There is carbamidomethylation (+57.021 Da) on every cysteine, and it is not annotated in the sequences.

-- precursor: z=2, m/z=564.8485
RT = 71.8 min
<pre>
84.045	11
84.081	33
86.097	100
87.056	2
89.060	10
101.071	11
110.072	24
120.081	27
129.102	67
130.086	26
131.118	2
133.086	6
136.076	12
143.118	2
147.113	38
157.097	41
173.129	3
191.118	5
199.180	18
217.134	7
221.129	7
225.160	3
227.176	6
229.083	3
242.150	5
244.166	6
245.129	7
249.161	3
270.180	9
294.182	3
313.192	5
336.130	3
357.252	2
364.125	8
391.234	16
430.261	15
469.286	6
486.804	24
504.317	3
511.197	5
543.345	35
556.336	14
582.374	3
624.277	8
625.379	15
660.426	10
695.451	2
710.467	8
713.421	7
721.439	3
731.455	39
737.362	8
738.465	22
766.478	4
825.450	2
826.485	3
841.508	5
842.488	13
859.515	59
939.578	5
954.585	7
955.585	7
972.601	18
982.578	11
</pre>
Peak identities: y1 +K 147.113; y2 +F 294.182; y3 +P 391.234; y4 +L 504.317; y5 +R 660.426; y6 +A 731.455; y7 +Q 859.515; y7(2+) 430.261; y8 +I 972.601; y8(2+) 486.804; b1 +[Carbamyl]-L 157.097; b2 +I 270.180; b5 +QAR 625.379; b5(2+) 313.192; b6 +L 738.465; b8 +PF 982.578; y1-17 130.086; y7-17 842.488; y8-17 955.585; b6-17 721.439; a1 129.102; a6 710.467; a8 954.585; precursor-17(2+) 556.336; internal-PF-28 217.134; internal-IQ 242.150; internal-PF 245.129; internal-IQAR 469.286; Imm-Q-17 84.045; Imm-K-17 84.081; Imm-L/I 86.097; Imm-Q 101.071; Imm-F 120.081
Top candidate: [Carbamyl]-LIQARLPFK
ID confidence: near certain
Close rivals: none found
Modified residues: carbamylation on the N-terminus
Formula: C53H89N15O12
Monoisotopic mass: 1127.6815 Da
Backbone bonds with an ion: 8 of 8
Protein match: Chromatin assembly factor 1 subunit A (CHAF1A, Q13111)
Organism: Homo sapiens
Order not shown by the fragments: none

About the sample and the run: The sample is from Homo sapiens. Recorded for this sample: strain: U2OS; treatment: untreated; time: 0 h; extract: His10-SUMO-2 conjugate purification (denaturing). The proteins underwent trypsin digestion. Ions fragmented via HCD.